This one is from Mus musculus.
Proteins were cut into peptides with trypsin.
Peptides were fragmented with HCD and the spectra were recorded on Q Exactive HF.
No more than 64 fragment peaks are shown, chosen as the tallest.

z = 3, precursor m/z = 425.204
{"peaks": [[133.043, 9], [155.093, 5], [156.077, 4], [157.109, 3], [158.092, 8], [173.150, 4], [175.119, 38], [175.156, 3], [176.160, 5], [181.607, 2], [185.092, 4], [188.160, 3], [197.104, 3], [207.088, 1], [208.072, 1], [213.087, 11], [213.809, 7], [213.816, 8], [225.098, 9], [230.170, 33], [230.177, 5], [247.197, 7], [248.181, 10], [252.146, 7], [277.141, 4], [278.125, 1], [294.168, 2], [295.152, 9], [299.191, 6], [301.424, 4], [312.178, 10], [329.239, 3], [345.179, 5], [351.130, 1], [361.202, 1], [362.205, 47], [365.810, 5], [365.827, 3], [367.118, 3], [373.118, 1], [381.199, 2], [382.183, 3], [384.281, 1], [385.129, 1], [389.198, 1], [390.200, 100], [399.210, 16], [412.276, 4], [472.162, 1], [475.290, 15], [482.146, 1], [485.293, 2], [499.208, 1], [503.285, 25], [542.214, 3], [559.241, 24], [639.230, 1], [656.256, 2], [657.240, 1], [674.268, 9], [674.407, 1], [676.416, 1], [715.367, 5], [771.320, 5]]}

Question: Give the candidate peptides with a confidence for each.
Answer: [TMT6plex]-C[Carbamidomethyl]LPDC[Carbamidomethyl]SHR (0.99)

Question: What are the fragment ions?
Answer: 175.12 = y1+ | 312.18 = y2+ | 399.21 = y3+ | 559.24 = y4+ | 674.27 = y5+ | 771.32 = y6+ | 390.20 = b1+ | 503.29 = b2+ | 715.37 = b4+ | 157.11 = y1-H2O+ | 158.09 = y1-NH3+ | 294.17 = y2-H2O+ | 295.15 = y2-NH3+ | 381.20 = y3-H2O+ | 382.18 = y3-NH3+ | 542.21 = y4-NH3+ | 656.26 = y5-H2O+ | 657.24 = y5-NH3+ | 362.21 = a1+ | 475.29 = a2+ | 185.09 = int(PD-CO) | 197.10 = int(SH-CO) | 207.09 = int(SH-H2O) | 213.09 = int(PD) | 225.10 = int(SH) | 367.12 = int(C[Carbamidomethyl]SH-H2O) | 373.12 = int(PDC[Carbamidomethyl]) | 385.13 = int(C[Carbamidomethyl]SH) | 133.04 = Imm-C(cam) | 230.17 = whole tag

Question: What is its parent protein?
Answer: Protein-serine O-palmitoleoyltransferase porcupine (Porcn, Q9JJJ7), residues 381 to 388.

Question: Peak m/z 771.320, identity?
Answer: At m/z 771.320 the ion is y6+, which denotes the last 6 residues (PDCSHR), charge 1+.

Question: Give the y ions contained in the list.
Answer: y1, y2, y3, y4, y5 and y6.

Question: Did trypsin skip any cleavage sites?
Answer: It has none.